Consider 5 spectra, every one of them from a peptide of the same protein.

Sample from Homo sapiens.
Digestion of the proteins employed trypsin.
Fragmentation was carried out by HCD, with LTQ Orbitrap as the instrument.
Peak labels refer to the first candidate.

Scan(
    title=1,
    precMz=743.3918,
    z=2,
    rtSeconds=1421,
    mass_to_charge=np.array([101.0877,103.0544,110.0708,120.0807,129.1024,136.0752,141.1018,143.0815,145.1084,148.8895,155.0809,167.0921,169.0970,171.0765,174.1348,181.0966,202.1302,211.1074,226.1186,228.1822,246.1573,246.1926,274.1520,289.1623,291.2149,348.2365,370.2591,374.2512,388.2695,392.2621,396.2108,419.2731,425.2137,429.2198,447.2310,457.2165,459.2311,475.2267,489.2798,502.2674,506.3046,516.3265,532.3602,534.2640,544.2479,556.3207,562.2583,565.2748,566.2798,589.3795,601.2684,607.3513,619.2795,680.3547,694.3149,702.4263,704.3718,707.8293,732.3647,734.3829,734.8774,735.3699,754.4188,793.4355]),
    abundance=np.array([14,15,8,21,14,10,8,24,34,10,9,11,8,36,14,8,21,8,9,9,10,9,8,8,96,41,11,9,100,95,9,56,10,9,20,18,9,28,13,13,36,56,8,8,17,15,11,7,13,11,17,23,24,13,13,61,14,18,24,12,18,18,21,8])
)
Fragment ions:
291.2149 → y1
392.2621 → y2
506.3046 → y3
607.3513 → y4
754.4188 → y5
202.1302 → b1
289.1623 → b2
475.2267 → b3
562.2583 → b4
619.2795 → b5
732.3647 → b6
374.2512 → y2-H2O
489.2798 → y3-NH3
457.2165 → b3-H2O
544.2479 → b4-H2O
601.2684 → b5-H2O
174.1348 → a1
447.2310 → a3
534.2640 → a4
704.3718 → a6
734.3829 → p-H2O²⁺
734.8774 → p-NH3²⁺
120.0807 → immonium F
145.1084 → tag ion
Best match: (+144.10)-GSE(+57.02)SGIFTNTK(+144.10) - 90%

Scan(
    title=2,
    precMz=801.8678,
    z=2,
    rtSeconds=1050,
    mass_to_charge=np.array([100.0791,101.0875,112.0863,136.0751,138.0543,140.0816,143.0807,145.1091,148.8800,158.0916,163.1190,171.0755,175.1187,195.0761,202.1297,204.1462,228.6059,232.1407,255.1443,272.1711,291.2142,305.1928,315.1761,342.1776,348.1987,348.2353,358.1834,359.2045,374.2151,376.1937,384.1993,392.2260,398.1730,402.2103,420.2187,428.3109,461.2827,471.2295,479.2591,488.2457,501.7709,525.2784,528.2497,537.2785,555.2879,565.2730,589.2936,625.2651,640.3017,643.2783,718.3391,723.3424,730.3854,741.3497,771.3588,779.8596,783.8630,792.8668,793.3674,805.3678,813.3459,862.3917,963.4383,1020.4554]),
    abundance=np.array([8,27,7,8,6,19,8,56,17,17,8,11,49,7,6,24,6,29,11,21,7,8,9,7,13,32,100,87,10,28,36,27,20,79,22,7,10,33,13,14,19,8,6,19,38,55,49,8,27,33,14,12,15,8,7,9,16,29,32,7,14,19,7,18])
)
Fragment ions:
175.1187 → y1
272.1711 → y2
359.2045 → y3
488.2457 → y4
589.2936 → y5
718.3391 → y6
805.3678 → y7
862.3917 → y8
963.4383 → y9
1020.4554 → y10
232.1407 → b1
420.2187 → b3
640.3017 → b5
741.3497 → b6
158.0916 → y1-NH3
255.1443 → y2-NH3
342.1776 → y3-NH3
315.1761 → b2-H2O
402.2103 → b3-H2O
565.2730 → b4-H2O
723.3424 → b6-H2O
204.1462 → a1
305.1928 → a2
392.2260 → a3
792.8668 → p-H2O²⁺
793.3674 → p-NH3²⁺
112.0863 → immonium R-NH3
136.0751 → immonium Y
145.1091 → tag ion
Best match: (+144.10)-STSYGTGSETESPR - 99%

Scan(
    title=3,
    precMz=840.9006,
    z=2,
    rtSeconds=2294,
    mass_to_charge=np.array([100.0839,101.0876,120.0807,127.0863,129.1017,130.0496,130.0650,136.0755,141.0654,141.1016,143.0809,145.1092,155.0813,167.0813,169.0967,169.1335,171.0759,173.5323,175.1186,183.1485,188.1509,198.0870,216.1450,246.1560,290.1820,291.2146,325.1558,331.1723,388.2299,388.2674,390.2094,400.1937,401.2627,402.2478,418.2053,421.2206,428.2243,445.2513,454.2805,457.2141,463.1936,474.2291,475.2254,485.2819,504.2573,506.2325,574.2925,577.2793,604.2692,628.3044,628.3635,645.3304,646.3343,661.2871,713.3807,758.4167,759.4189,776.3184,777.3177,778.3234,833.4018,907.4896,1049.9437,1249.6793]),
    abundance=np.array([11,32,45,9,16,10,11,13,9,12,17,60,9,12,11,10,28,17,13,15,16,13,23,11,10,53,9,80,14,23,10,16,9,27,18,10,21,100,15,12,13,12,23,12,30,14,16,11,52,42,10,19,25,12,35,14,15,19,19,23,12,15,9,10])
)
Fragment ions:
175.1186 → y1
388.2299 → y4
445.2513 → y5
574.2925 → y6
645.3304 → y7
758.4167 → y8
216.1450 → b1
331.1723 → b2
418.2053 → b3
475.2254 → b4
604.2692 → b5
661.2871 → b6
776.3184 → b7
428.2243 → y5-NH3
628.3044 → y7-NH3
400.1937 → b3-H2O
457.2141 → b4-H2O
188.1509 → a1
390.2094 → a3
120.0807 → immonium F
145.1092 → tag ion
Best match: (+144.10)-ADSGEGDFLAEGGGVR - 99%

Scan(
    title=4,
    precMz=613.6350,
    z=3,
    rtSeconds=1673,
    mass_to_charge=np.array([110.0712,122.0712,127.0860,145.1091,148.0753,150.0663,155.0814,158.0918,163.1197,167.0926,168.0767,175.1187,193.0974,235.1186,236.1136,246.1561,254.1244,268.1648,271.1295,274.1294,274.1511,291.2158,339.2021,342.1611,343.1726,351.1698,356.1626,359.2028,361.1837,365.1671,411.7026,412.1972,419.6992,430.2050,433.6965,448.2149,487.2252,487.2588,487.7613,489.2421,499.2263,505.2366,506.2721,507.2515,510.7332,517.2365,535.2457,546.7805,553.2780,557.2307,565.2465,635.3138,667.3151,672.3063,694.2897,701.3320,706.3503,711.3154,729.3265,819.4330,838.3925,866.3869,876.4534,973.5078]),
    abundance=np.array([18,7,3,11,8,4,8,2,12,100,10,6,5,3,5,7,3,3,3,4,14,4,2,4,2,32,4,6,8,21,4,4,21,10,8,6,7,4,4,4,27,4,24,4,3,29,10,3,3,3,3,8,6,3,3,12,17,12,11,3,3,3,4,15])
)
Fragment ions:
175.1187 → y1
359.2028 → y3
506.2721 → y4
635.3138 → y5
706.3503 → y6
819.4330 → y7
876.4534 → y8
973.5078 → y9
487.2588 → y9²⁺
274.1511 → b1
361.1837 → b2
448.2149 → b3
535.2457 → b4
729.3265 → b5
365.1671 → b5²⁺
866.3869 → b6
433.6965 → b6²⁺
510.7332 → b8²⁺
667.3151 → b11²⁺
158.0918 → y1-NH3
489.2421 → y4-NH3
546.7805 → y10-H2O²⁺
343.1726 → b2-H2O
430.2050 → b3-H2O
517.2365 → b4-H2O
711.3154 → b5-H2O
356.1626 → b5-H2O²⁺
246.1561 → a1
507.2515 → a4
701.3320 → a5
838.3925 → a6
127.0860 → internal-PG-CO
155.0814 → internal-PG
235.1186 → internal-HP
268.1648 → internal-PGI
339.2021 → internal-PGIA
110.0712 → immonium H
145.1091 → tag ion
487.7613 → y9²⁺ iso1
Best match: (+144.10)-ESSSH(+57.02)HPGIAEFPSR - 90%

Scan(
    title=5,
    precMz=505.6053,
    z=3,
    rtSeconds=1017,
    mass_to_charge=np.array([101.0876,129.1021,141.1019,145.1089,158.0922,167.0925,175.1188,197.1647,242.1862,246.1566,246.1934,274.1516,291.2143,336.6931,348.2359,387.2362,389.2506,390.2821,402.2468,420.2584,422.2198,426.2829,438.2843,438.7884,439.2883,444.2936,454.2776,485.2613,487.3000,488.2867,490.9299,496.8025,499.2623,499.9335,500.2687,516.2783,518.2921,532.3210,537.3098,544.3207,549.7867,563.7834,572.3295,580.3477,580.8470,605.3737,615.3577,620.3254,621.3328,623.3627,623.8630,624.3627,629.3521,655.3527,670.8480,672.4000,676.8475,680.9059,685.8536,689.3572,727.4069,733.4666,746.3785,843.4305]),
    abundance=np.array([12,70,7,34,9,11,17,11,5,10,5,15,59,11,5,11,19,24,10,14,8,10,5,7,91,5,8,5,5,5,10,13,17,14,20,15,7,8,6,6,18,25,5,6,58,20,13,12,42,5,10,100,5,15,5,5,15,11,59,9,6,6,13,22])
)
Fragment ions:
175.1188 → y1
389.2506 → y3
518.2921 → y4
689.3572 → y6
746.3785 → y7
843.4305 → y8
422.2198 → y8²⁺
500.2687 → y9²⁺
621.3328 → y11²⁺
274.1516 → b1
387.2362 → b2
516.2783 → b3
336.6931 → b4²⁺
499.2623 → b8²⁺
563.7834 → b9²⁺
620.3254 → b10²⁺
670.8480 → b11²⁺
158.0922 → y1-NH3
655.3527 → b4-NH3
246.1566 → a1
488.2867 → a3
499.9335 → p-NH3³⁺
145.1089 → tag ion
Best match: (+144.10)-ELERPGGNEITR - 99%

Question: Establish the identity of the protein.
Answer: Fibrinogen alpha chain (FGA, P02671).

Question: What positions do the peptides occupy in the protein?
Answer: ADSGEGDFLAEGGGVR (20-35), ELERPGGNEITR (260-271), STSYGTGSETESPR (274-287), GSESGIFTNTK (548-558), ESSSHHPGIAEFPSR (559-573).

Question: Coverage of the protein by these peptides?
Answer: Coverage by residue: 68 of 866 (8%).